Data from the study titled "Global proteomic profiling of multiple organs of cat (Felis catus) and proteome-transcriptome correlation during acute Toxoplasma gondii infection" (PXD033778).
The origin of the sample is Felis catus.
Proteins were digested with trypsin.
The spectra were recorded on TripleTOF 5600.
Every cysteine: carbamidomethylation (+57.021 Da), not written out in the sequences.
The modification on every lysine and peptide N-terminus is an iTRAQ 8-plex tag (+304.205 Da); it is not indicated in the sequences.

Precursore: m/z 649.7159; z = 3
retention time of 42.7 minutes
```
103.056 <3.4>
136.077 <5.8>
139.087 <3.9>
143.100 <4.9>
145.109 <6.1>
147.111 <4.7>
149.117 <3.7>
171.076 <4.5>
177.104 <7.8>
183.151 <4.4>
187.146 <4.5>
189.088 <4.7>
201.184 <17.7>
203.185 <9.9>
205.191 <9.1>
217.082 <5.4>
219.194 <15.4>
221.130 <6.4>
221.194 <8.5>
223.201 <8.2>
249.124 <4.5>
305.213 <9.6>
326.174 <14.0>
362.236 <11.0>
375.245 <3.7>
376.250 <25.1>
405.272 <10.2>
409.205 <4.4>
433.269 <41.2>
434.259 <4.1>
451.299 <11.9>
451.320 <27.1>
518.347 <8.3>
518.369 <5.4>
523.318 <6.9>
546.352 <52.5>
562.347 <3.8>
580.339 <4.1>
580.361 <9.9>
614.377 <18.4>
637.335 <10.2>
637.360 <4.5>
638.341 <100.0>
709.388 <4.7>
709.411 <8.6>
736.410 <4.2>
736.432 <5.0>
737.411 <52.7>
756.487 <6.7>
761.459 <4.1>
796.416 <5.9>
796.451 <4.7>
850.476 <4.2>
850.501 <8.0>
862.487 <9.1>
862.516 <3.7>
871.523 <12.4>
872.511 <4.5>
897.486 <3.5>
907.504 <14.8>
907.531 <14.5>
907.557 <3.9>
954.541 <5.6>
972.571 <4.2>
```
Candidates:
  GALPLDTITFYK [99%]
Modifications: only the fixed ones; Chemical formula: C78[13C]14H147N19[15N]2O24; Precursor mass error: -4.1 ppm; Intensity explained: 31%; Bond coverage: 10 of 11; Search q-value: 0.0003; From protein: Endoplasmic reticulum resident protein 29 (ERP29, A0ABI8AEB0); Location: 37-48; Taxon: Felis catus; Observed mass: 1946.126 Da; Order not fixed by the main ion series: P4-L5
Interpreted peaks: Imm-Y = 136.077 | whole tag = 305.213 | b1 = 362.236 | a2 = 405.272 | b2 = 433.269 | y1 = 451.320 | a3 = 518.369 | b3 = 546.352 | y2 = 614.377 | b5 = 756.487 | y3 = 761.459 | y4 = 862.487 | b6 = 871.523 | b7-H2O = 954.541 | b7 = 972.571